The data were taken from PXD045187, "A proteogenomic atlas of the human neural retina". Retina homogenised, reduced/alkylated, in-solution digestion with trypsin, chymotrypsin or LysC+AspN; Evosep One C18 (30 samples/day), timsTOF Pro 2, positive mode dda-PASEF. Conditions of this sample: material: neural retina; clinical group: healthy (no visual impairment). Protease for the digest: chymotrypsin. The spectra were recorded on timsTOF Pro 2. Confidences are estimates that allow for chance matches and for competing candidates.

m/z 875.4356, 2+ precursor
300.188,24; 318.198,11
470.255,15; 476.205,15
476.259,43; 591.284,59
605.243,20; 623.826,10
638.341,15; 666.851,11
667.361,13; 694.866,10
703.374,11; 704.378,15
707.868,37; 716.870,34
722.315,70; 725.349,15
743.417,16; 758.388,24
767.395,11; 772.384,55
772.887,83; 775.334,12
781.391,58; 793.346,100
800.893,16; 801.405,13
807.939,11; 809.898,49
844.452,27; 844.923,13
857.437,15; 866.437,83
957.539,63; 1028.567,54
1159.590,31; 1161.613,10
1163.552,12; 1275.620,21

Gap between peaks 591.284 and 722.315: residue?
Subtraction gives 131.031, which matches the residue mass of methionine (M) (131.040).

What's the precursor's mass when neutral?
1748.857 Da, from (m/z − 1.00728) × 2.

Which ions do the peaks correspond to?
{"470.26": "b9-H2O^2", "591.28": "y6", "707.87": "b14-H2O^2", "716.87": "b14^2", "722.32": "y7", "743.42": "b7", "772.38": "b15-H2O^2", "772.89": "b15-NH3^2", "775.33": "y8-H2O", "781.39": "b15^2", "793.35": "y8", "800.89": "b16-H2O^2", "801.41": "b16-NH3^2", "809.90": "b16^2", "844.45": "b8", "866.44": "prec-H2O^2", "957.54": "b9", "1028.57": "b10", "1159.59": "b11", "1163.55": "y11"}

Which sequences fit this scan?
LGESTVRTIAMDGTEGL
Confidence: secure

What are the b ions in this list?
b7, b8, b9, b10, b11, b14, b15 and b16.